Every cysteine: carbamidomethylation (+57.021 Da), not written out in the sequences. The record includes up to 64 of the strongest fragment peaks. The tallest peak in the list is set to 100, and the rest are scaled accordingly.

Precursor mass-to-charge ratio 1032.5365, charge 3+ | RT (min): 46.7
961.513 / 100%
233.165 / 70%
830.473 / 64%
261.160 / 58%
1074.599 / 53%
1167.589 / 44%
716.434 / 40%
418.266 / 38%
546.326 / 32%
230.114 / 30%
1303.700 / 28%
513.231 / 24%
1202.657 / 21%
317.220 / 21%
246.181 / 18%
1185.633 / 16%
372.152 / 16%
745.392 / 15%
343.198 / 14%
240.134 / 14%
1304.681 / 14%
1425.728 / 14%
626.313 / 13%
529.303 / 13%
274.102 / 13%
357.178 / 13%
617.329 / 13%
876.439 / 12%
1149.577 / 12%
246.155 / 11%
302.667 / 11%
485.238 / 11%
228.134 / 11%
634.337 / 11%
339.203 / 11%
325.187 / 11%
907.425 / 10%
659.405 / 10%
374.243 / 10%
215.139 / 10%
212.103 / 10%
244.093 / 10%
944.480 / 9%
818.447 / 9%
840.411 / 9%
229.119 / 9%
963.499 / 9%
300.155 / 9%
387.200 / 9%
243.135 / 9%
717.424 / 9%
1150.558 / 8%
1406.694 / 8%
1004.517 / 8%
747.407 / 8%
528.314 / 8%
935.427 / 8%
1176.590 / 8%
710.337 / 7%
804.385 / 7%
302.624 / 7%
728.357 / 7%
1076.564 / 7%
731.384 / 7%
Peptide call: FIINEQMKYPAASGELTQLMNGIQTAVK, probability 99%
PTMs: none
Precursor mass error: +1.5 ppm
Assignments:
212.10 internal-TQ-18
215.14 internal-LT
228.13 internal-IN
230.11 internal-TQ
233.17 a2
240.13 internal-PAA
243.14 internal-EL
244.09 internal-NE
246.18 y2
261.16 b2
274.10 internal-SGE
300.16 internal-GEL
317.22 y3
325.19 internal-LTQ-18
343.20 internal-LTQ
357.18 internal-INE
372.15 internal-NEQ
374.24 b3
418.27 y4
485.24 internal-INEQ
513.23 internal-PAASGE
528.31 y5-18
529.30 y5-17
546.33 y5
617.33 b5
659.41 y6
716.43 y7
728.36 b6-17
745.39 b6
830.47 y8
840.41 b15^2+
876.44 b7
944.48 y9-17
961.51 y9
1004.52 b8
1074.60 y10
1149.58 b9-18
1150.56 b9-17
1167.59 b9
1185.63 y11-17
1202.66 y11
1303.70 y12
1425.73 b26^2+

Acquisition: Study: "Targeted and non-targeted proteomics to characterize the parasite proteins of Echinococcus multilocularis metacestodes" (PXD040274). The analysed material came from Echinococcus multilocularis. Recorded for this sample: material: metacestode vesicle tissue; method: nanoLC C18, Q Exactive, data-dependent label-free. The protease used was trypsin. Method used for fragmentation: HCD.